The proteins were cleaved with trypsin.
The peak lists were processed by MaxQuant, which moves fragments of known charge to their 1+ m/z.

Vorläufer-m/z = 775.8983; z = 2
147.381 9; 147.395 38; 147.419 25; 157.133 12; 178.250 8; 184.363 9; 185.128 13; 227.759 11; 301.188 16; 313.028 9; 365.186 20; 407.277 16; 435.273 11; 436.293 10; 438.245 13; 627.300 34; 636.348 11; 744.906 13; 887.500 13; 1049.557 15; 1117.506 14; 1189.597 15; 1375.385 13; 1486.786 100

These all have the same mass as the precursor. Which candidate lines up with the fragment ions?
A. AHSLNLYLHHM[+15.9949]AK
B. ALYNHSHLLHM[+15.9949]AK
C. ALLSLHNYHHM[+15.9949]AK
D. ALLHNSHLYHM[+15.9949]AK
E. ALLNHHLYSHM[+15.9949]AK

D = ALLHNSHLYHM[+15.9949]AK. b and y ions matched in the spectrum: 3 for A, 3 for B, 4 for C, 6 for D and 4 for E.

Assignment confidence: 99%
Labelled peaks:
157.133 a_2
185.128 b_2
301.188 y_3-CH4SO
365.186 y_3
407.277 a_4
435.273 b_4
438.245 y_4-CH4SO
627.300 y_10++
636.348 b_6
1049.557 b_9
1189.597 y_10-CH4SO